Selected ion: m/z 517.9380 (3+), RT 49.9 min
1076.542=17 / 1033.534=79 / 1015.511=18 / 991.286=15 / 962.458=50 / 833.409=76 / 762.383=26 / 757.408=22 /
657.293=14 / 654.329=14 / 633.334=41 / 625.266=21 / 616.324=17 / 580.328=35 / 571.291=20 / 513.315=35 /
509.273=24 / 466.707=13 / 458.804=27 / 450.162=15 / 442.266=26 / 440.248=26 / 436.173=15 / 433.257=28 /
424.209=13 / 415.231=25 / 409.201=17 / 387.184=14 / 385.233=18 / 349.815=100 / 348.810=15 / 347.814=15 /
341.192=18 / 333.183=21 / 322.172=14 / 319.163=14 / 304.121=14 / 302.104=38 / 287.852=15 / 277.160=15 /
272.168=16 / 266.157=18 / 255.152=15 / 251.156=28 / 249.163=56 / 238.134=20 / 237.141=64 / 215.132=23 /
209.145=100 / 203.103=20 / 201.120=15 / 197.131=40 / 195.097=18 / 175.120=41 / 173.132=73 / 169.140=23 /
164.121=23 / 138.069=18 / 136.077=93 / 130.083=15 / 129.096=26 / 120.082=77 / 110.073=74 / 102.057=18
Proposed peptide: SLYLLEAESNKER 99%
Calculated monoisotopic mass: 1550.7940 Da
Share of listed intensity explained: 23%
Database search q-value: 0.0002
Protein match: Uncharacterized protein (Cgl2882, Q8NLQ7)
Observed mass: 1550.792 Da
Fragment annotation: 175.120 (y1) | 633.334 (y5) | 762.383 (y6) | 833.409 (y7) | 962.458 (y8) | 201.120 (b2) | 415.231 (y3-NH3) | 616.324 (b11-NH3^2+) | 173.132 (a2) | 136.077 (Y immonium)

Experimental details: The biological source of the sample is Corynebacterium glutamicum ATCC 13032. Conditions of this sample: strain: ATCC 13032; genotype: wild type; material: cells; medium: glucose minimal medium; time: late exponential phase; treatment: regular iron; dose: 36 µM iron. Proteins were proteolysed with trypsin. The instrument in this experiment was TripleTOF 6600.